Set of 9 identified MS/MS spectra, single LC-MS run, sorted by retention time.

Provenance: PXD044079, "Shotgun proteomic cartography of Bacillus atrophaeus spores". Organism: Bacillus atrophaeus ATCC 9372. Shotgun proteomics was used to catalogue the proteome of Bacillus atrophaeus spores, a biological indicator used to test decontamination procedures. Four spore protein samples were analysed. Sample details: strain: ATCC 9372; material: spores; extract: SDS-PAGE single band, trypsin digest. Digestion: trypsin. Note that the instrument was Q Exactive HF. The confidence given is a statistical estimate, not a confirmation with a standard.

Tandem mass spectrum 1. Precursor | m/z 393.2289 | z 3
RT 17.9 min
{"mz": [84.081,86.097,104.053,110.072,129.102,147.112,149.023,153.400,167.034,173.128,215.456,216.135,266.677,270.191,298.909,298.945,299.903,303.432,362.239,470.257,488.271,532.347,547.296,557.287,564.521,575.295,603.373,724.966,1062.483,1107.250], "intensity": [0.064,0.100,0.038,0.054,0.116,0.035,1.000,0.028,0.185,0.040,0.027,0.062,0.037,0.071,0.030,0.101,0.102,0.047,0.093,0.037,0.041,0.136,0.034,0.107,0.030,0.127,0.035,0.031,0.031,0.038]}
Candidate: RLMSSAGISKK
Est. probability: 99%
Marked peaks: immonium K-17 at 84.08; immonium L/I at 86.10; immonium M at 104.05; y(1)-18 at 129.10; y(1) at 147.11; y(5)^2+ at 266.68; b(2) at 270.19; y(3) at 362.24; b(4)-18 at 470.26; b(4) at 488.27; y(5) at 532.35; b(5)-18 at 557.29; b(5) at 575.30; y(6) at 603.37

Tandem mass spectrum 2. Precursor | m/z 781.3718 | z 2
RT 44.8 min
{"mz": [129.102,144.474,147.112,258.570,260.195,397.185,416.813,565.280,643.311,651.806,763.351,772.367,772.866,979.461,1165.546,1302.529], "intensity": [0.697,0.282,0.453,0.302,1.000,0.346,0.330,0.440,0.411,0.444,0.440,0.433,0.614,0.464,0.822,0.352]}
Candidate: TGTHSVDSDSLSDIK
Est. probability: 90%
Marked peaks: y(1)-18 at 129.10; y(1) at 147.11; y(2) at 260.20; b(4) at 397.19; b(6)-18 at 565.28; y(12)-17^2+ at 643.31; y(12)^2+ at 651.81; prec-18^2+ at 772.37; prec-17^2+ at 772.87; y(9) at 979.46; y(11) at 1165.55; b(13) at 1302.53

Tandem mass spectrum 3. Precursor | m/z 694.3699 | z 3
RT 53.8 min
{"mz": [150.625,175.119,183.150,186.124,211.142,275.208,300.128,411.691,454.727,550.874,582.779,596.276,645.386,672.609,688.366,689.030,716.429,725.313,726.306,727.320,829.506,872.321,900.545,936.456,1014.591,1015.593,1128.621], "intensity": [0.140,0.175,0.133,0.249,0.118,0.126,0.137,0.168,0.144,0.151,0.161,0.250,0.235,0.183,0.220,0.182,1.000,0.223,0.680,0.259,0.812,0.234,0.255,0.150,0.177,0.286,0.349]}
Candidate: QQNKDEPINNALAEQLKK
Est. probability: 90%
Marked peaks: int(PI-28) at 183.15; int(PI) at 211.14; y(2) at 275.21; int(NNA) at 300.13; b(7)-18^2+ at 411.69; b(10)-17^2+ at 582.78; b(5)-18 at 596.28; y(5) at 645.39; prec-18^3+ at 688.37; y(6) at 716.43; b(6)-18 at 725.31; b(6)-17 at 726.31; y(7) at 829.51; y(8) at 900.55; b(8)-17 at 936.46; y(9) at 1014.59; y(10) at 1128.62

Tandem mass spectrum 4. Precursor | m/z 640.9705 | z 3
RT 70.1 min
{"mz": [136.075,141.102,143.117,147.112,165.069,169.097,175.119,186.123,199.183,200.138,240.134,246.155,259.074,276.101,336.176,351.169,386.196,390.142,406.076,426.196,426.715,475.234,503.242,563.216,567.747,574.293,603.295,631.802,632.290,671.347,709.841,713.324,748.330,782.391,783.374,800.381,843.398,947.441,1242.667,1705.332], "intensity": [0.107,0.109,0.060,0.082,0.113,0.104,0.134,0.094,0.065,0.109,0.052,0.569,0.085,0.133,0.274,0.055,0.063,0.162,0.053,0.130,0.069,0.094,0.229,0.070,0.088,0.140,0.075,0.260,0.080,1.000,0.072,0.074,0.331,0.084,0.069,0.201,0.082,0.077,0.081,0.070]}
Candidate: M[Oxidation]QNIPKDMFEPAAADAR
Est. probability: 99%
Marked peaks: int(PA-28) at 141.10; int(PA) at 169.10; y(1) at 175.12; int(PAA) at 240.13; y(2) at 246.16; b(2)-17 at 259.07; b(2) at 276.10; y(7)^2+ at 336.18; b(3) at 390.14; int(PAAAD) at 426.20; y(6) at 574.29; y(7) at 671.35; y(13)^2+ at 709.84; int(PKDMFE) at 748.33; y(8) at 800.38; b(7) at 843.40

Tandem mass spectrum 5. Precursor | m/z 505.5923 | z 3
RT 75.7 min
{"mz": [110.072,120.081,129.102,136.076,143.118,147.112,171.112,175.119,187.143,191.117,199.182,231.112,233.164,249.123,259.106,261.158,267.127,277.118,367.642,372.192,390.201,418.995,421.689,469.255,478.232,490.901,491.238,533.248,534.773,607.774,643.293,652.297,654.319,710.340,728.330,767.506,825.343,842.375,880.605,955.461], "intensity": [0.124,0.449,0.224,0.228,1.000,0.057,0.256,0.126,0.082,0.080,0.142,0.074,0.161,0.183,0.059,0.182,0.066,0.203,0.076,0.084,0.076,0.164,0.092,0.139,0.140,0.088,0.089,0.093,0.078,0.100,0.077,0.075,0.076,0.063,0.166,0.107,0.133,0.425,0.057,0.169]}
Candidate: GLEFLINSENHNK
Est. probability: 99%
Marked peaks: immonium H at 110.07; immonium F at 120.08; y(1)-18 at 129.10; a(2) at 143.12; y(1) at 147.11; b(2) at 171.11; int(EF-28) at 249.12; int(EF-18) at 259.11; y(2) at 261.16; int(EF) at 277.12; int(LEF-18) at 372.19; int(LEF) at 390.20; y(7)^2+ at 421.69; y(8)^2+ at 478.23; y(9)^2+ at 534.77; y(6) at 728.33; y(7)-17 at 825.34; y(7) at 842.38; y(8) at 955.46

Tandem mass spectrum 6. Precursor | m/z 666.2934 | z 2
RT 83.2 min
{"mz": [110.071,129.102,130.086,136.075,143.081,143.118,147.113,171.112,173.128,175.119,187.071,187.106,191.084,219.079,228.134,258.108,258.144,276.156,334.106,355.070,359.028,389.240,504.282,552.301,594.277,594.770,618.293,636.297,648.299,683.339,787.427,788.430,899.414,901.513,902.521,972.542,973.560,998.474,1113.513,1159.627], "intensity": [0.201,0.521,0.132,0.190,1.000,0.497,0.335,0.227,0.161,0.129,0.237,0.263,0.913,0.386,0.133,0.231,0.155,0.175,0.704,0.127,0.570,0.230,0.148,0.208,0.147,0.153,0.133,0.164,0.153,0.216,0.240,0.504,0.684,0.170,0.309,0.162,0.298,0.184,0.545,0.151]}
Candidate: SMDVSEMYLEK
Est. probability: 90%
Marked peaks: y(1)-18 at 129.10; y(1)-17 at 130.09; immonium Y at 136.08; y(1) at 147.11; int(VS) at 187.11; a(2) at 191.08; b(2) at 219.08; y(2)-18 at 258.14; y(2) at 276.16; b(3) at 334.11; y(3) at 389.24; y(4) at 552.30; y(5) at 683.34; y(7) at 899.41; y(8) at 998.47; y(9) at 1113.51

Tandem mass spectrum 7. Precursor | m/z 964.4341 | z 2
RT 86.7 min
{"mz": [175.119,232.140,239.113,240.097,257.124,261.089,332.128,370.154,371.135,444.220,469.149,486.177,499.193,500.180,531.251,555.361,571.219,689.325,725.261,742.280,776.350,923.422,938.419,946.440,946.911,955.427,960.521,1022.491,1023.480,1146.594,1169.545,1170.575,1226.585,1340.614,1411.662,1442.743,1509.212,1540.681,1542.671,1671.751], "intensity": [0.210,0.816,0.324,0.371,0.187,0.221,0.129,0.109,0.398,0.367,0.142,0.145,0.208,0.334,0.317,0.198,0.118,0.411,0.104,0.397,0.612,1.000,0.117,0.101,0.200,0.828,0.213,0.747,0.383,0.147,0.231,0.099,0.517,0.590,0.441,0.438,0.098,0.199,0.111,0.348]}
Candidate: QQMEANGFVFSGTSPDGR
Est. probability: 99%
Marked peaks: y(1) at 175.12; y(2) at 232.14; b(2)-18 at 239.11; b(2)-17 at 240.10; b(2) at 257.12; int(ME) at 261.09; int(MEA) at 332.13; b(3)-18 at 370.15; b(3)-17 at 371.14; y(4) at 444.22; b(4)-18 at 499.19; b(4)-17 at 500.18; y(5) at 531.25; b(5)-17 at 571.22; y(7) at 689.33; b(7)-17 at 742.28; y(8) at 776.35; y(9) at 923.42; prec-18^2+ at 955.43; y(10) at 1022.49; y(11) at 1169.55; y(12) at 1226.59; y(13) at 1340.61; y(14) at 1411.66; y(15) at 1540.68; y(16) at 1671.75

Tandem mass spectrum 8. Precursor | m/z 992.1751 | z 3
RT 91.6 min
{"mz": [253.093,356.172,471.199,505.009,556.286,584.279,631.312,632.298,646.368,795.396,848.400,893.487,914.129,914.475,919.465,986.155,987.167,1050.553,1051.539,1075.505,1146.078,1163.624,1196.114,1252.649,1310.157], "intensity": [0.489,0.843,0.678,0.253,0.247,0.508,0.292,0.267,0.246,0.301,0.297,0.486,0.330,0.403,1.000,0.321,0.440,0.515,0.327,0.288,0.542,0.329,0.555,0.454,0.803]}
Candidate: AFHDLTYQVDQLHDKIGTTLAMNSKK
Est. probability: 90%
Marked peaks: int(HD) at 253.09; b(3) at 356.17; b(4) at 471.20; a(5) at 556.29; b(5) at 584.28; y(12)^2+ at 646.37; b(7) at 848.40; y(24)^3+ at 919.47; prec-18^3+ at 986.16; y(10) at 1050.55; b(9) at 1075.51; y(11) at 1163.62; y(21)^2+ at 1196.11; y(22)^2+ at 1252.65; y(23)^2+ at 1310.16

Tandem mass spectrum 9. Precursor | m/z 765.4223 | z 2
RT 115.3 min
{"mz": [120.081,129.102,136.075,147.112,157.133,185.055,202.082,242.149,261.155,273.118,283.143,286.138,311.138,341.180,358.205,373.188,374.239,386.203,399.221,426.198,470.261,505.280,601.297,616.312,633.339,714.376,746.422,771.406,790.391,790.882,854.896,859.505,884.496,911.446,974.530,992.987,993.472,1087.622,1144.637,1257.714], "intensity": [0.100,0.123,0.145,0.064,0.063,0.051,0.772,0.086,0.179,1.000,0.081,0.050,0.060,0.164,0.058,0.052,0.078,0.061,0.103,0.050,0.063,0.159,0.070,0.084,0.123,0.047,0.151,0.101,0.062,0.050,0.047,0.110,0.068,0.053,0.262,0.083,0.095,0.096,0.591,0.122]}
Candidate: SNAIGLDIIQMINK
Est. probability: 99%
Marked peaks: y(1)-18 at 129.10; y(1) at 147.11; b(2)-17 at 185.06; b(2) at 202.08; int(IQ) at 242.15; y(2) at 261.16; b(3) at 273.12; int(GLD) at 286.14; a(4) at 358.21; int(IQM) at 373.19; y(3) at 374.24; b(4) at 386.20; int(IGLD) at 399.22; b(5)-17 at 426.20; int(DIIQ) at 470.26; y(4) at 505.28; y(5)-17 at 616.31; y(5) at 633.34; y(6) at 746.42; y(7) at 859.51; y(8) at 974.53; y(9) at 1087.62; y(10) at 1144.64; y(11) at 1257.71